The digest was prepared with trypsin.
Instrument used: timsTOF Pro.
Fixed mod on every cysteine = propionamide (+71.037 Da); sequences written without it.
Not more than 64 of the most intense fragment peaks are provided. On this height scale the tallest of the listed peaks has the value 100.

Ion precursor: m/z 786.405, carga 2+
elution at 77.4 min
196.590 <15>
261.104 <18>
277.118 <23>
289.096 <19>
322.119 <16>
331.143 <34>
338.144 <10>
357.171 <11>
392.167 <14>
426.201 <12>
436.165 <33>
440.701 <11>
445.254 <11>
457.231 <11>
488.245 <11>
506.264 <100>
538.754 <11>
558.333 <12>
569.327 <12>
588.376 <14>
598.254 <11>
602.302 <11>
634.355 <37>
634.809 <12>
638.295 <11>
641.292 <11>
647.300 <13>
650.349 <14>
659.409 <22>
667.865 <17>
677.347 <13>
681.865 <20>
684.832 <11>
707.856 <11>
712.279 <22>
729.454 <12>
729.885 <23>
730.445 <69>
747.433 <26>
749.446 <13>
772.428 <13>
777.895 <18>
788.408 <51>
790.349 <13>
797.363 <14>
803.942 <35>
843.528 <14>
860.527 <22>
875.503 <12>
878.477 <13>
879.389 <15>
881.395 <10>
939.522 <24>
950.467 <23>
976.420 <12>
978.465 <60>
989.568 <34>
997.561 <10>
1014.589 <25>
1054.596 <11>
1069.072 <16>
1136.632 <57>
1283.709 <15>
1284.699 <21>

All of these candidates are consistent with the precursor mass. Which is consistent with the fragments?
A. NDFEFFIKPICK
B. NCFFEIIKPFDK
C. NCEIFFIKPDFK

Candidate B. A count of matched b and y ions gives 0 for A, 10 for B and 5 for C.

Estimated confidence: 99%
Fragment assignments:
y4	506.264
y9	1136.632
y5	634.355
y8	989.568
b3	436.165
y6	747.433
y7	860.527
b5	712.279
b2	289.096
precursor-NH3++	777.895
a2	261.104
y10	1283.709
y4-H2O	488.245